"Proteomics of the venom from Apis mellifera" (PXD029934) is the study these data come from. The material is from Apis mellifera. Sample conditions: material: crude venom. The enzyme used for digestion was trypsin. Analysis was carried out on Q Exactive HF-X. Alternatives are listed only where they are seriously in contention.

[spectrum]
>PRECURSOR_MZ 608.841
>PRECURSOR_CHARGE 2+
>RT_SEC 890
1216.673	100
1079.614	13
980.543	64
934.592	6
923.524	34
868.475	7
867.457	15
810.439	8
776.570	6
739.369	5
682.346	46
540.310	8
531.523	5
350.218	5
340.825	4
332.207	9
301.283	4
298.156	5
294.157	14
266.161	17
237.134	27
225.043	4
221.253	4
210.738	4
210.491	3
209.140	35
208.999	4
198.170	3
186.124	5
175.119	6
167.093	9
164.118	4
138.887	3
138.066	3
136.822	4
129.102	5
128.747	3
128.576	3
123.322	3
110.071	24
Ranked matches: {"HVIK[Carbamidomethyl]PHIC[Carbamidomethyl]R": "70%"}
Neutral mass: 1215.667 Da
Fragment annotation: 175.12 -> y1 +R | 682.35 -> y5 | 867.46 -> y6 +K[Carbamidomethyl] | 980.54 -> y7 +I | 1079.61 -> y8 +V | 540.31 -> y8++ | 237.13 -> b2 +HV | 350.22 -> b3 +I | 332.21 -> b3-H2O | 209.14 -> a2 | 1216.67 -> precursor | 110.07 -> Imm-H